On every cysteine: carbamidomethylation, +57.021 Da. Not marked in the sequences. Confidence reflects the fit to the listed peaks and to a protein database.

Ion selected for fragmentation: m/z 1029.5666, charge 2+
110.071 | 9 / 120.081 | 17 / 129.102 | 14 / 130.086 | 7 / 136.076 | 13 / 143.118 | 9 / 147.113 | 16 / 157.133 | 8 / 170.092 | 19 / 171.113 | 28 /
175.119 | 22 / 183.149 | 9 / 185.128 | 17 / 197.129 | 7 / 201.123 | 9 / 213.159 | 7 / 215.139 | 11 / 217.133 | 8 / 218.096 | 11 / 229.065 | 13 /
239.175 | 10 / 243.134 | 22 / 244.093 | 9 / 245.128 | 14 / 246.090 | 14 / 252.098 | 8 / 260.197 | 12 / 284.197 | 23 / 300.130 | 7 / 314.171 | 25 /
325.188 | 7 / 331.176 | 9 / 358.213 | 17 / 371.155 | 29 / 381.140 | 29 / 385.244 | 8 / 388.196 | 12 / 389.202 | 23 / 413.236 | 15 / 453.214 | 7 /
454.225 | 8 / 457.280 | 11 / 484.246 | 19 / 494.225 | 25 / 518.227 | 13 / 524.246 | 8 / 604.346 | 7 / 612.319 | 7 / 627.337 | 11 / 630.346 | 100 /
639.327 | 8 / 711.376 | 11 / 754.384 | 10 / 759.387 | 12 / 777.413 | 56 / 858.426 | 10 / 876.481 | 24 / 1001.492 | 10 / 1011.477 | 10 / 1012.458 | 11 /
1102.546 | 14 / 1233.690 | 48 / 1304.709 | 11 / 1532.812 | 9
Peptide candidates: {"VALELGGNAPFIVFPSADIK": 0.99}
Calculated mass: 2057.1197 Da | Intensity explained: 48% | Bonds covered: 10 of 19 | Neutral mass: 2057.119 Da | Order not fixed by the main ion series: V1-A2, G6-A9, P10-I12, P15-D18
Peak labels: immonium F = 120.081 | y1-18 = 129.102 | y1-17 = 130.086 | a2 = 143.118 | y1 = 147.113 | b2 = 171.113 | y2 = 260.197 | b3 = 284.197 | int(GGNA) = 300.130 | int(ALE) = 314.171 | int(PFI) = 358.213 | int(PSAD) = 371.155 | a4 = 385.244 | b4 = 413.236 | int(PFIV) = 457.280 | int(PFIVF) = 604.346 | y6 = 630.346 | y7 = 777.413 | y8 = 876.481 | y11 = 1233.690 | y15 = 1532.812

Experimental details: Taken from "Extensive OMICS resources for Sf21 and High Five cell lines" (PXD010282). Organisms in this study: Spodoptera frugiperda and Trichoplusia ni. Conditions of this sample: strain: Sf21; material: cells; extract: tryptic peptides, high pH reversed-phase prefractionated; method: MaxQuant Andromeda peak list, HCD FTMS. Proteolytic enzyme: trypsin. Fragment m/z values are singly charged equivalents where a charge could be assigned, and as recorded otherwise.